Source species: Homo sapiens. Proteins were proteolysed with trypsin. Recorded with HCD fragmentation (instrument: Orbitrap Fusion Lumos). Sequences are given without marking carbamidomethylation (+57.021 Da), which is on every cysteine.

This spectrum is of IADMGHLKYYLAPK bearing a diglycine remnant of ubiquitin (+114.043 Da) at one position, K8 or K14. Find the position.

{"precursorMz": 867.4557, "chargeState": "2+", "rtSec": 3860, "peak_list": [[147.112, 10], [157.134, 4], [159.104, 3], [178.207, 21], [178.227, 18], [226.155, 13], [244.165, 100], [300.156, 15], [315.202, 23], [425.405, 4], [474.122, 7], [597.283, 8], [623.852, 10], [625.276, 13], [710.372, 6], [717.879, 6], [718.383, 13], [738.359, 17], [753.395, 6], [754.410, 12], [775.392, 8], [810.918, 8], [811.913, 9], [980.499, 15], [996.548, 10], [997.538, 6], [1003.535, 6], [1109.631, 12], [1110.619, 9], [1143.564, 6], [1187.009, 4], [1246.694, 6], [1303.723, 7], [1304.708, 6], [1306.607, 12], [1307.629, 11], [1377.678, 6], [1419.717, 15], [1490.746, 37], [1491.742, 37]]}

It sits on K8: IADMGHLK(+114.04)YYLAPK. The evidence from y2 at 244.165, y3 at 315.202 and b12 at 1490.746 fits K8 and not K14.

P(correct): 0.99
Fragment matches: y1 = 147.112, a2 = 157.134, y2-H2O = 226.155, y2 = 244.165, b3 = 300.156, y3 = 315.202, a6 = 597.283, y9++ = 623.852, b6 = 625.276, y11++ = 717.879, b7 = 738.359, y6 = 754.410, y12++ = 775.392, y13++ = 810.918, b8 = 980.499, y7 = 996.548, y8 = 1109.631, b9 = 1143.564, y9 = 1246.694, y10 = 1303.723, b10 = 1306.607, b11 = 1419.717, b12 = 1490.746, b12 iso1 = 1491.742